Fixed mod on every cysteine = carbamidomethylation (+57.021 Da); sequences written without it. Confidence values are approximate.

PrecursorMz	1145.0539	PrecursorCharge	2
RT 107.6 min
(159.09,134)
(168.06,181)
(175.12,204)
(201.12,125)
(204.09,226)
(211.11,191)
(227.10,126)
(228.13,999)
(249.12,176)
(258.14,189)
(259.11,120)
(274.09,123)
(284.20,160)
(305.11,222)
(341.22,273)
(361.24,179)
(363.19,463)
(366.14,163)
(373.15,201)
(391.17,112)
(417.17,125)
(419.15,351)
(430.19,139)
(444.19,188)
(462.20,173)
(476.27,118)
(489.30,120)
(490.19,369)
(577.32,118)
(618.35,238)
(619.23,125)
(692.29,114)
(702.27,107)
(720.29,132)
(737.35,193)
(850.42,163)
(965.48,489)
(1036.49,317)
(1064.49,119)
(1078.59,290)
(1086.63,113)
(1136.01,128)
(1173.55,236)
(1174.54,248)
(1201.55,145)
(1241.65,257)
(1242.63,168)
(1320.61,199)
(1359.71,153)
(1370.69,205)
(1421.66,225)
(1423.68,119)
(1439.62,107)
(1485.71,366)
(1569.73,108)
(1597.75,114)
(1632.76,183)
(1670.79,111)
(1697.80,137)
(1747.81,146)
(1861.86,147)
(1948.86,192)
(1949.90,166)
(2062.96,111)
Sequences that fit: {"VQLSNDFDEYIM[+31.9898]AIEQTIK": "90%"}
Chemical formula: C100H157N23O36S
Calculated mass: 2288.0882 Da
Mass error: +2.2 ppm
Explained intensity: 31%
Bonds covered: 12 of 18
Protein match: Complement C3 (C3, P01024)
Precursor neutral mass: 2288.093 Da
Stretches of unproven order: V1-Q2, I11-I14, T17-K19
Fragment ions: 228.13 (b2+), 1485.71 (y12+), 1078.59 (y9+), 341.22 (b3+), 1241.65 (y10+), 618.35 (y5+), 1370.69 (y11+), 1948.86 (y16+), 211.11 (b2-NH3+), 1632.76 (y13+), 361.24 (y3+), 1861.86 (y15+), 1747.81 (y14+), 430.19 (internal LSND), 489.30 (y4+)

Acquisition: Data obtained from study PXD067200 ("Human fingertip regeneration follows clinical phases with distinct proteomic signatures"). The material is from Homo sapiens. Sample conditions: material: wound fluid; clinical group: fingertip amputation wound; treatment: silicone finger cap. Enzyme used for proteolysis: trypsin. The instrument in this experiment was Q Exactive HF.